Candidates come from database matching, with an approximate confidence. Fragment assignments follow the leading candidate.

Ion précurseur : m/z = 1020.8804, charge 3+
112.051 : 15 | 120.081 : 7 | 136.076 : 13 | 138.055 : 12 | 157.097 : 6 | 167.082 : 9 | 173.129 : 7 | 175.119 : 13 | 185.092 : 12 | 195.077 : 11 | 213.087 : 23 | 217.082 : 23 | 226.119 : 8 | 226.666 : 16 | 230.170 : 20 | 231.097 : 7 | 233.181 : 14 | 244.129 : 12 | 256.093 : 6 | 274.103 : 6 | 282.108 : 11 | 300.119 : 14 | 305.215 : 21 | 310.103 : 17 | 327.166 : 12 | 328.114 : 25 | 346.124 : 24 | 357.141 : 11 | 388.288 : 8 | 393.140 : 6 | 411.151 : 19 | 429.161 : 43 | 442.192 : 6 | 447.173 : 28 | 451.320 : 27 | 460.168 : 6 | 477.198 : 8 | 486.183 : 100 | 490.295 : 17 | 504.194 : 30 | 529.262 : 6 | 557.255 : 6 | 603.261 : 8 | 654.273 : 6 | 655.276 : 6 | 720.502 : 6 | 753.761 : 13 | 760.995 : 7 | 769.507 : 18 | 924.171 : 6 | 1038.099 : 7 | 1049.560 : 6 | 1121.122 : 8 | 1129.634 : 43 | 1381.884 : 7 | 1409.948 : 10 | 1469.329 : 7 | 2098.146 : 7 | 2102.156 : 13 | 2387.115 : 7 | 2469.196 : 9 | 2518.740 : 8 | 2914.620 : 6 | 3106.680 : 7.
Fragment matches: {"y1": 451.32, "y3": 720.50, "y7": 1409.95, "y8++": 769.51, "y14++": 1129.63, "b2": 231.10, "b3": 346.12, "b4": 447.17, "b5": 504.19, "b6": 603.26, "y8-NH3++": 761.00, "y14-NH3++": 1121.12, "b2-H2O": 213.09, "b3-H2O": 328.11, "b4-H2O": 429.16, "b5-H2O": 486.18, "int GV": 157.10, "int PS-H2O": 167.08, "int PS": 185.09, "int TD": 217.08, "int GVS-H2O": 226.12, "int GVS": 244.13, "int DTG-H2O": 256.09, "int DTG": 274.10, "int PSYE": 477.20, "immonium Y": 136.08, "intact tag": 305.22}
Rank 1: (+42.01)-STDTGVSLPSYEEDQGSK(+304.21)LIRK(+304.21)
Match confidence: 90%
Other possibilities: none
Formula: C120[13C]14H220N30[15N]4O46; Monoisotopic mass: 3059.6272 Da; Mass error: -2.6 ppm; Bonds covered: 10 of 21; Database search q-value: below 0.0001; Protein's organism: Homo sapiens; Measured neutral mass: 3059.619 Da; Residues the ladder does not order: S1-T2, S7-L8, P9-D14, G16-L19, I20-R21

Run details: The sample analysed here came from Homo sapiens. Conditions of this sample: strain: LNCaP; material: nuclear lysate. Protein digestion was performed with trypsin. Tandem mass spectra were obtained on Orbitrap Exploris 480 by means of HCD fragmentation.